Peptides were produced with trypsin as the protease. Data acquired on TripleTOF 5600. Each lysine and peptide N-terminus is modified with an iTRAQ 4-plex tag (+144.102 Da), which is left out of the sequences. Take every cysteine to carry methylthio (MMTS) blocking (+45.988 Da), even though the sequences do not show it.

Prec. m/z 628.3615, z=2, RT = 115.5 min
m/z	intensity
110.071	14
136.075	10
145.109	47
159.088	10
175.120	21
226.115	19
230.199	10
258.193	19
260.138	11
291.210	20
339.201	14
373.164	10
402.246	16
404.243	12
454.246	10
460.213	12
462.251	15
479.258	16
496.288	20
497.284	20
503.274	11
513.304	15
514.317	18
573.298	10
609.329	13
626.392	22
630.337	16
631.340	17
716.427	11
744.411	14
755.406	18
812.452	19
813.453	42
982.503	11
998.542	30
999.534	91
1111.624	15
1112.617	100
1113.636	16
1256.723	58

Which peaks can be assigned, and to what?
145.109 -> cleaved tag, 175.120 -> y1, 230.199 -> a1, 258.193 -> b1, 496.288 -> y4-NH3, 513.304 -> y4, 626.392 -> y5, 630.337 -> b4, 812.452 -> y7, 998.542 -> y8

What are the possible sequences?
LWGELPQIR (confidence 99%)

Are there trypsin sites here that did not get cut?
Zero missed sites.